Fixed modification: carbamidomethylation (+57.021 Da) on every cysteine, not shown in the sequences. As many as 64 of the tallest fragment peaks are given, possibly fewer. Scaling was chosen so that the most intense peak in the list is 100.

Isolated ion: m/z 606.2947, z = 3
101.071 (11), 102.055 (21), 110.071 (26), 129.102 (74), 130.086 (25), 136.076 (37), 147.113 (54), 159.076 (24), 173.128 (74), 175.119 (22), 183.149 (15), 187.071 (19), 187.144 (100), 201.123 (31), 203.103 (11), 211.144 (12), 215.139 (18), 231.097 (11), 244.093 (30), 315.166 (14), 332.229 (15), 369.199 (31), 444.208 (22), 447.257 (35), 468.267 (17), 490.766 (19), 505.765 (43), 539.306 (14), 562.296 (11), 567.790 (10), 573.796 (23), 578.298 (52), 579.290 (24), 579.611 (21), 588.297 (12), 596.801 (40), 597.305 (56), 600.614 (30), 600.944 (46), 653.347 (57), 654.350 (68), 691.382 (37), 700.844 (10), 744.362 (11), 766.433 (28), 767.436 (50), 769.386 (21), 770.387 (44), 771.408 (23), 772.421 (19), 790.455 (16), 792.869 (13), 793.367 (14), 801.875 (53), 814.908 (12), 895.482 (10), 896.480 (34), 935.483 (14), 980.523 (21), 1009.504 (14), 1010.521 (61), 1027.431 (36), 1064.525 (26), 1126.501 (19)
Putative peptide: TIDSHQDTEVLMDGKK
Confidence in the match: 0.99
Formula: C75H125N21O29S; Calculated monoisotopic mass: 1815.8673 Da; Share of listed intensity explained: 34%; Cleavages seen: 9 of 15; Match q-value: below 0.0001; Species: Bacteroides intestinalis; Measured neutral mass: 1815.862 Da
Annotation: [(147.113, "y1"), (332.229, "y3"), (447.257, "y4"), (578.298, "y5"), (691.382, "y6"), (790.455, "y7"), (700.844, "y12++"), (744.362, "y13++"), (801.875, "y14++"), (215.139, "b2"), (1027.431, "b9"), (1126.501, "b10"), (129.102, "y1-H2O"), (130.086, "y1-NH3"), (792.869, "y14-H2O++"), (793.367, "y14-NH3++"), (187.144, "a2"), (101.071, "imm Q"), (102.055, "imm E"), (110.071, "imm H")]
Looks chimeric with: SLNEINAVGHR [z=2] - y1 175.119, b2 201.123, b3 315.166, y3 369.199, b4 444.208, y4 468.267, y5 539.306, y6 653.347, y7 766.433

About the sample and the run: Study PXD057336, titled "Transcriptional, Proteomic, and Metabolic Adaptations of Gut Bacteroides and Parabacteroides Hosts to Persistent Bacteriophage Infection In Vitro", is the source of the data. The protease here was trypsin. The instrument in this experiment was Orbitrap Exploris 480; ions were fragmented by HCD.